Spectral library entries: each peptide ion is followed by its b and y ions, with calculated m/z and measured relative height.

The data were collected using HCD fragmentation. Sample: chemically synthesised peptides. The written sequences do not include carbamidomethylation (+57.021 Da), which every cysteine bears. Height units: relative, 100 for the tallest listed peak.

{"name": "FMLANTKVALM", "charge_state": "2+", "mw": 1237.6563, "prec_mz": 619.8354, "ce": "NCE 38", "ions": [[150.058, 40, "y1"], [263.142, 18, "y2"], [279.116, 100, "b2"], [334.180, 1, "y3"], [392.200, 17, "b3"], [433.248, 1, "y4"], [453.249, 2, "b8 2+"], [463.237, 4, "b4"], [561.343, 7, "y5"], [577.280, 1, "b5"], [662.391, 4, "y6"], [678.328, 2, "b6"], [776.433, 5, "y7"], [806.423, 1, "b7"], [847.471, 5, "y8"], [905.491, 4, "b8"], [960.555, 3, "y9"], [976.528, 5, "b9"]]}

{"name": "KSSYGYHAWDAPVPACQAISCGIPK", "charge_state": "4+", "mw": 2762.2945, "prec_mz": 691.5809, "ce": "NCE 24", "ions": [[147.113, 6, "y1"], [244.166, 48, "y2"], [357.250, 3, "y3"], [387.713, 2, "y7 2+"], [414.271, 3, "y4"], [487.260, 2, "y9 2+"], [520.581, 2, "b14 3+"], [544.260, 5, "b15 3+"], [567.276, 11, "y10 2+"], [574.302, 6, "y5"], [598.262, 3, "b10 2+"], [633.781, 15, "b11 2+"], [651.321, 18, "y12 2+"], [661.334, 30, "y6"], [663.969, 13, "b18 3+"], [731.841, 100, "b13 2+"], [774.418, 26, "y7"], [780.367, 3, "b14 2+"], [815.886, 29, "b15 2+"], [840.719, 3, "b23 3+"], [842.413, 3, "y16 2+"], [845.455, 21, "y8"], [895.901, 10, "b16 2+"], [959.931, 5, "b17 2+"], [973.514, 11, "y9"], [995.449, 12, "b18 2+"], [1204.033, 4, "b22 2+"]]}

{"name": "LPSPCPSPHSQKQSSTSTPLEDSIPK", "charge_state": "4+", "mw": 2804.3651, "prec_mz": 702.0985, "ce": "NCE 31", "ions": [[147.113, 11, "y1"], [211.144, 32, "b2"], [244.166, 81, "y2"], [298.176, 19, "b3"], [357.250, 2, "y3"], [401.221, 3, "y7 2+"], [444.282, 12, "y4"], [449.748, 100, "y8 2+"], [487.232, 7, "b9 2+"], [500.271, 14, "y9 2+"], [555.260, 7, "b5"], [559.309, 12, "y5"], [637.827, 5, "y12 2+"], [657.332, 6, "y18 3+"], [658.824, 4, "b12 2+"], [688.351, 28, "y6"], [722.854, 3, "b13 2+"], [739.344, 8, "b7"], [766.370, 4, "b14 2+"], [788.038, 4, "b22 3+"], [801.435, 22, "y7"], [804.388, 6, "y22 3+"], [809.886, 4, "b15 2+"], [836.397, 4, "b8"], [836.739, 10, "y23 3+"], [860.410, 9, "b16 2+"], [865.750, 9, "y24 3+"], [898.488, 91, "y8"], [903.926, 7, "b17 2+"], [916.965, 5, "y17 2+"], [954.449, 13, "b18 2+"], [999.536, 9, "y9"], [1086.568, 9, "y10"], [1126.064, 7, "y21 2+"]]}

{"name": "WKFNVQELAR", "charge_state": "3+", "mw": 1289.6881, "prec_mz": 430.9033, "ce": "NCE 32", "ions": [[158.094, 8, "b2 2+"], [175.119, 35, "y1"], [180.124, 3, "y3 2+"], [246.156, 30, "y2"], [288.650, 1, "b4 2+"], [308.674, 1, "y5 2+"], [315.182, 7, "b2"], [338.184, 6, "b5 2+"], [358.208, 1, "y6 2+"], [359.240, 48, "y3"], [402.214, 1, "b6 2+"], [462.250, 6, "b3"], [488.283, 100, "y4"], [552.812, 6, "y9 2+"], [576.293, 14, "b4"], [616.341, 43, "y5"], [675.361, 5, "b5"], [715.410, 6, "y6"], [803.420, 1, "b6"], [829.453, 8, "y7"], [976.521, 5, "y8"]]}

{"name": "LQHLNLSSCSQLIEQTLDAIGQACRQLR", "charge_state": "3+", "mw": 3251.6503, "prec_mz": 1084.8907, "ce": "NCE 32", "ions": [[175.119, 15, "y1"], [242.150, 10, "b2"], [288.203, 2, "y2"], [379.209, 84, "b3"], [416.262, 3, "y3"], [492.293, 24, "b4"], [494.759, 6, "y8 2+"], [586.819, 42, "y10 2+"], [606.336, 15, "b5"], [644.333, 4, "y11 2+"], [719.420, 16, "b6"], [751.399, 5, "y13 2+"], [806.452, 5, "b7"], [815.428, 11, "y14 2+"], [879.949, 7, "y15 2+"], [936.491, 7, "y16 2+"], [993.033, 4, "y17 2+"], [1057.063, 5, "y18 2+"], [1076.539, 3, "b19 2+"], [1100.579, 10, "y19 2+"], [1101.595, 5, "y9"], [1140.547, 3, "b10"], [1172.632, 18, "y10"], [1180.594, 13, "y20 2+"], [1224.110, 29, "y21 2+"], [1225.621, 4, "b22 2+"], [1267.626, 62, "y22 2+"], [1268.605, 40, "b11"], [1324.168, 26, "y23 2+"], [1381.190, 70, "y24 2+"], [1381.689, 100, "b12"], [1437.732, 34, "y25 2+"], [1506.261, 14, "y26 2+"]]}